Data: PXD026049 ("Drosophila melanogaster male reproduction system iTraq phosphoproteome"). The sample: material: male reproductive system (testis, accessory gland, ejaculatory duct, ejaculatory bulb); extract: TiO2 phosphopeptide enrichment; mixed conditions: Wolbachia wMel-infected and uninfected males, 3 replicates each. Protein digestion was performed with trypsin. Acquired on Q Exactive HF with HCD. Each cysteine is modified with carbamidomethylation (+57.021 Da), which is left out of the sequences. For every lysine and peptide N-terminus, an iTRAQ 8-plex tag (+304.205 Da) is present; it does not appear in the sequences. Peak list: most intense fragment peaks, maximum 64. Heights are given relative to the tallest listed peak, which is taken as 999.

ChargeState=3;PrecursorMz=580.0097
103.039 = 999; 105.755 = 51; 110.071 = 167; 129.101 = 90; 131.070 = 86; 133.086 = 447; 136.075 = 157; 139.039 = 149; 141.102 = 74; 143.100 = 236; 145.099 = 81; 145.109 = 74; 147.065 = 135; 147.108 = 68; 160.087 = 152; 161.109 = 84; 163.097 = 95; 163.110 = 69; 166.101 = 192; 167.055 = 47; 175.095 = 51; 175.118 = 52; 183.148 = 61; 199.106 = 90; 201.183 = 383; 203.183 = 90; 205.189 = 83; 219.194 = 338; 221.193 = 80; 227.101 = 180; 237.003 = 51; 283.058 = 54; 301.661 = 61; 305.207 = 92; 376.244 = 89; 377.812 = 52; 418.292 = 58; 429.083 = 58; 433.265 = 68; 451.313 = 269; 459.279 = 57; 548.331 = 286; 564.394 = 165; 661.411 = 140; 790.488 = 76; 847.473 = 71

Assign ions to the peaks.
y1 +K at 451.313 | y2 +L at 564.394 | y4 +PE at 790.488 | b1 +A at 376.244 | b3 +TA at 548.331 | b4 +I at 661.411 | b6 +AD at 847.473 | b2-H2O at 459.279 | whole tag at 305.207

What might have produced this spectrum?
ATAIADTPELK - high, 99%

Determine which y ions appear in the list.
y1, y2 and y4.

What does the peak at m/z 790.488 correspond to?
m/z 790.488: y4, the last 4 residues (PELK), charge 1+.